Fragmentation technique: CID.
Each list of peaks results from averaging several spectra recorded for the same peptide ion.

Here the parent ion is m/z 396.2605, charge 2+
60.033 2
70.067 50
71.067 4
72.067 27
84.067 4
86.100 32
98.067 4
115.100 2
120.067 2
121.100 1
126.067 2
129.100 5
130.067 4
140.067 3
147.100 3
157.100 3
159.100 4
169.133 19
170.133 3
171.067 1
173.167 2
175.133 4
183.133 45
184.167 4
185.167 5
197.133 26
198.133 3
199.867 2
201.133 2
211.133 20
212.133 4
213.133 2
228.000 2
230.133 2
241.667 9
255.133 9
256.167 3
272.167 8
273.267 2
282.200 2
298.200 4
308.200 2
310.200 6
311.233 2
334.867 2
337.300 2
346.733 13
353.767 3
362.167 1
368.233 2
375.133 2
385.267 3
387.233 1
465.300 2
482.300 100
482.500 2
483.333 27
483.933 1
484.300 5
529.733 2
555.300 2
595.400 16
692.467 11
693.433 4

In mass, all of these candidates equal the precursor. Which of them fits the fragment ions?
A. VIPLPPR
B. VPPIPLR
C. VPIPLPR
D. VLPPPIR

C, which is VPIPLPR. How many b and y ions does each candidate match? 5 for A, 6 for B, 9 for C and 5 for D.

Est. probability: 0.98
Fragment matches: 272.167 y2 +PR, 385.267 y3 +L, 482.300 y4 +P, 241.667 y4++, 595.400 y5 +I, 298.200 y5++, 692.467 y6 +P, 346.733 y6++, 197.133 b2 +VP, 368.233 y3-NH3, 465.300 y4-NH3, 169.133 a2, 308.200 internal PIP, 70.067 P immonium, 86.100 L/I immonium, 170.133 a2 isotope, 198.133 b2 isotope